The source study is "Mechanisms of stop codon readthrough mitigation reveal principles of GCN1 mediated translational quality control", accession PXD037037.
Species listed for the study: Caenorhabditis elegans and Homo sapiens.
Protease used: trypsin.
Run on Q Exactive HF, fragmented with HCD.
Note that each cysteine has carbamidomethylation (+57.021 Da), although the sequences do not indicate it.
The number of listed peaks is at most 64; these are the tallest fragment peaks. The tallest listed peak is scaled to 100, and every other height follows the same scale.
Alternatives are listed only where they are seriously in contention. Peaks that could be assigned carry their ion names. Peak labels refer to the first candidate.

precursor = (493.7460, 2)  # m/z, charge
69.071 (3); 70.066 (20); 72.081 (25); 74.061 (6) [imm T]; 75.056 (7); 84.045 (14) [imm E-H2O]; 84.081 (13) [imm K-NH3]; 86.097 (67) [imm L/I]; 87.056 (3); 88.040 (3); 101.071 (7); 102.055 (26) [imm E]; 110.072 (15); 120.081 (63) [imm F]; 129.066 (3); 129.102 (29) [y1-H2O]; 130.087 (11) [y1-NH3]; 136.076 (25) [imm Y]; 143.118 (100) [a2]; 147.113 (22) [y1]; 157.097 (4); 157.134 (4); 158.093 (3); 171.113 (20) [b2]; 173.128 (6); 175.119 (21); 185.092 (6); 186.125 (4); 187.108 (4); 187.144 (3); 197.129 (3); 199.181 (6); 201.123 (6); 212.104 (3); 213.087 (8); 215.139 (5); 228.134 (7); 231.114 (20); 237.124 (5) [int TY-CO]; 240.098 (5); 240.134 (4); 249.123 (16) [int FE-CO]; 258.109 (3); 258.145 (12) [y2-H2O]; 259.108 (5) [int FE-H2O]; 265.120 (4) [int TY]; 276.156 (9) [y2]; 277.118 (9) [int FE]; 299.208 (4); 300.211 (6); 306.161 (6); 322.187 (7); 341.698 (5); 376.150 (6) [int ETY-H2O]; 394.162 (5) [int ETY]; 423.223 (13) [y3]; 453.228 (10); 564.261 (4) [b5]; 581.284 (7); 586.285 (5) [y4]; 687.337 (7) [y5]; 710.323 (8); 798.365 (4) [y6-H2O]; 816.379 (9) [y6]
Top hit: GIETYFEK, probability 99%
Modified residues: none
Backbone bonds with an ion: 6 of 7
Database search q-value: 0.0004
Species: Caenorhabditis elegans
Observed mass: 985.477 Da
Residues the ladder does not order: G1-I2